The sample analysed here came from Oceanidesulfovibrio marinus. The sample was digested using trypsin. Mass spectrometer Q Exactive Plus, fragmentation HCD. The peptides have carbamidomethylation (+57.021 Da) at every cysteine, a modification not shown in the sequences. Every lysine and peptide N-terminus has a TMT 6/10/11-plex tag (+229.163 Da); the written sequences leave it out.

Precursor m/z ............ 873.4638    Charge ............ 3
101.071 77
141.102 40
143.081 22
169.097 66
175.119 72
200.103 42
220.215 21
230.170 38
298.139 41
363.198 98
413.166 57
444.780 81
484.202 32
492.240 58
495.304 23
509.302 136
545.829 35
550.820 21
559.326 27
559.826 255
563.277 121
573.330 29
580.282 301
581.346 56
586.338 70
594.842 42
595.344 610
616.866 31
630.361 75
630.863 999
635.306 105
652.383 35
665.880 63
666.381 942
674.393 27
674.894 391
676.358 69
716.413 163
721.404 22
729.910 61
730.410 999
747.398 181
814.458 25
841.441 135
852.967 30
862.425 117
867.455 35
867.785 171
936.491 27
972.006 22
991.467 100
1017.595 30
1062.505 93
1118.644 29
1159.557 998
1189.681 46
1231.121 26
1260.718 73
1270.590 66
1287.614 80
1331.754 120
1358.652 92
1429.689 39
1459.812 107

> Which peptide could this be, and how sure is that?
* KTAEETAAAQPAEDALAESTR (very strong)

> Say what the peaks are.
175.119 = y1 | 363.198 = y3 | 492.240 = y4 | 563.277 = y5 | 676.358 = y6 | 747.398 = y7 | 862.425 = y8 | 991.467 = y9 | 1062.505 = y10 | 1159.557 = y11 | 580.282 = y11++ | 1287.614 = y12 | 1358.652 = y13 | 1429.689 = y14 | 444.780 = b4++ | 1017.595 = b5 | 509.302 = b5++ | 1118.644 = b6 | 559.826 = b6++ | 1189.681 = b7 | 595.344 = b7++ | 1260.718 = b8 | 630.863 = b8++ | 1331.754 = b9 | 666.381 = b9++ | 1459.812 = b10 | 730.410 = b10++ | 814.458 = b12++ | 936.491 = b14++ | 972.006 = b15++ | 1270.590 = y12-NH3 | 635.306 = y12-H2O++ | 550.820 = b6-H2O++ | 586.338 = b7-H2O++ | 721.404 = b10-H2O++ | 867.455 = parent-H2O+++ | 867.785 = parent-NH3+++ | 141.102 = internal-PA-CO | 143.081 = internal-AA | 169.097 = internal-PA | 200.103 = internal-AQ | 298.139 = internal-PAE | 413.166 = internal-PAED | 484.202 = internal-PAEDA | 101.071 = immonium Q | 230.170 = tag ion

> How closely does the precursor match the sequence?
Expected m/z 873.4606; deviation +3.6 ppm.

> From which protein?
Uncharacterized protein (E8L03_10300, A0ABX6NFF3), residues 890 to 910; it is shared, with other genes numbering 1.

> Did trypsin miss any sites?
1, after K1.

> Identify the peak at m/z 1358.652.
The identity of the m/z 1358.652 peak is y13: the last 13 residues (AQPAEDALAESTR), charge 1+.